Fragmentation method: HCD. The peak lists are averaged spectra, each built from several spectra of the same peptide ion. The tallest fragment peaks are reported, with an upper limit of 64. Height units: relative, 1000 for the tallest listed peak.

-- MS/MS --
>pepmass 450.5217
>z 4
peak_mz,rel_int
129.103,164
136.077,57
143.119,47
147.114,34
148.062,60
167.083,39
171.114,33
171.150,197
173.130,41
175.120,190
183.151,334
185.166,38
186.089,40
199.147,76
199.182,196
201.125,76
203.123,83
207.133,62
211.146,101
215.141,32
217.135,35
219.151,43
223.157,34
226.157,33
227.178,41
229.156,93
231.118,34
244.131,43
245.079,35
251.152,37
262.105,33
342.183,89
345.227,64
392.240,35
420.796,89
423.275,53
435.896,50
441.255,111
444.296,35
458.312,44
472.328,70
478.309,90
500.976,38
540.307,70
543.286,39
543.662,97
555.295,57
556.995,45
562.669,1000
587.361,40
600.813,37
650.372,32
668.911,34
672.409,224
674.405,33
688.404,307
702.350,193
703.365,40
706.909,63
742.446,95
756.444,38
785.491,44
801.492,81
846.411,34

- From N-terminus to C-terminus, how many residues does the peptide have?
  15 residues in total.

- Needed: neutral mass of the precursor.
  Subtract 1.00728 from the m/z and multiply the result by 4: 1798.058 Da.

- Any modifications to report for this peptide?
  Modifications to report: none.

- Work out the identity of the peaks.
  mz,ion
175.120,y1 +R
458.312,y4 +ALV
420.796,y7++ +RLI
478.309,y8++ +D
500.976,y12+++
543.662,y13+++ +Q
562.669,y14+++ +G
171.114,b2 +IG
706.909,b12++
668.911,y11-NH3++
742.446,y12-NH3++
143.119,a2

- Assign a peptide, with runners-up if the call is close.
  #1 IGQFLREDRLIALVR - secure, 99%

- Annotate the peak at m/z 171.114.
  It is b2 at m/z 171.114: the first 2 residues (IG), charge 1+.

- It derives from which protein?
  Cell division protein ZapD (zapD, P36680), residues 108 to 122.